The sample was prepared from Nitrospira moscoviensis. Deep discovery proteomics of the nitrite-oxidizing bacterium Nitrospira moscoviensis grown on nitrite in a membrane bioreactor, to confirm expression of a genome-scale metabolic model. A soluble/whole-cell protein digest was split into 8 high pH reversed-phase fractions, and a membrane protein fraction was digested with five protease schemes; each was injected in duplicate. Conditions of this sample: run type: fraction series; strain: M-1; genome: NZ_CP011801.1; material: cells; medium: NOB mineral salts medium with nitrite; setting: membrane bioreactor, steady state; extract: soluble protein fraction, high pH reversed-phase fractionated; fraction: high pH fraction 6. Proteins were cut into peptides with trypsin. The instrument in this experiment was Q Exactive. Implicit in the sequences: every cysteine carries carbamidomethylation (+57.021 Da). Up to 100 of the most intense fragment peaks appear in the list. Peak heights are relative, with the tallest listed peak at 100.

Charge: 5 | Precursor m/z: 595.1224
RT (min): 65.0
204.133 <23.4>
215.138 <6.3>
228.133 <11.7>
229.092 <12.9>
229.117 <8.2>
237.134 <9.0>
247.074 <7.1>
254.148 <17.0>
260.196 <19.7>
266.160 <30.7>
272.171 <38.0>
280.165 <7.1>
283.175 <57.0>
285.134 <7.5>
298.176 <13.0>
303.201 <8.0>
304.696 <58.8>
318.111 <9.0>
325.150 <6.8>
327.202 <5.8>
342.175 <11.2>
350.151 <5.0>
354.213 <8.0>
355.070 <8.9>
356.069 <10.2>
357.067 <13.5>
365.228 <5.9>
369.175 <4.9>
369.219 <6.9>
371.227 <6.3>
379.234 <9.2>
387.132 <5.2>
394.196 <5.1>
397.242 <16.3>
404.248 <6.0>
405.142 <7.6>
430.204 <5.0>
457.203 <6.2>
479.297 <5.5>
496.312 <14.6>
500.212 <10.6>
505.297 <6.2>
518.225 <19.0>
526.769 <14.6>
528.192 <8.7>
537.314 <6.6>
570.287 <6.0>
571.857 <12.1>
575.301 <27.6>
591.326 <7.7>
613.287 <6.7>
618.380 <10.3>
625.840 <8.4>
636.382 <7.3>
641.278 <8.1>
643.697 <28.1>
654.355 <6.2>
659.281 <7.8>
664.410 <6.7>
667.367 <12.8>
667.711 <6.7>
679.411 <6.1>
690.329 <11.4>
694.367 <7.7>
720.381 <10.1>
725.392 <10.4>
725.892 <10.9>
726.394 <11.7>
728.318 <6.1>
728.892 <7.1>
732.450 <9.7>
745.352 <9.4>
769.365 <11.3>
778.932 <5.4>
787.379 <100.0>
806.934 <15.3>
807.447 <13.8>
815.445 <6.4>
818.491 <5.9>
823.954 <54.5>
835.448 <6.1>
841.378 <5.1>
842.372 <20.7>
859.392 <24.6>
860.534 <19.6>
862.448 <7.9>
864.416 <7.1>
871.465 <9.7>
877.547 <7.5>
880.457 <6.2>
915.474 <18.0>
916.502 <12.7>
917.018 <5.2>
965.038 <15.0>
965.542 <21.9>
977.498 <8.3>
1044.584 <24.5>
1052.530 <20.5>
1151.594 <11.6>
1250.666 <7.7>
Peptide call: LSAMDLNNLAPGKPVTVVVHKPN[+0.9840]GEEIK
Match confidence: secure
Mass error: -3.1 ppm
Bonds covered: 16 of 27
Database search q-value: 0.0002
Species: Nitrospira moscoviensis
Precursor neutral mass: 2970.576 Da
Identified fragments:
ion	m/z
b3-H2O	254.148
y2	260.196
int(PVT-H2O)	280.165
int(PGK)	283.175
int(PVT)	298.176
int(AMD)	318.111
int(LNN)	342.175
int(APGK)	354.213
int(VHK)	365.228
y3-H2O	371.227
y7++	394.196
int(PVTV)	397.242
int(SAMD)	405.142
int(DLNN)	457.203
int(PGKPV)	479.297
int(PVTVV)	496.312
b5-H2O	500.212
b5	518.225
y9++	526.769
int(PN[+0.9840]GEE)	528.192
y5	575.301
y11++	625.840
int(PN[+0.9840]GEEI)	641.278
y18+++	643.697
y19+++	667.367
y6	690.329
y13++	725.892
y13++ iso1	726.394
b7-NH3	728.318
b7	745.352
y7-H2O	769.365
y7	787.379
y15-NH3++	815.445
y15++	823.954
b8-H2O	841.378
b8-NH3	842.372
b8	859.392
y8	915.474
y17++	916.502
y18++	965.038
y18++ iso1	965.542
y9	1052.530
y10	1151.594
y11	1250.666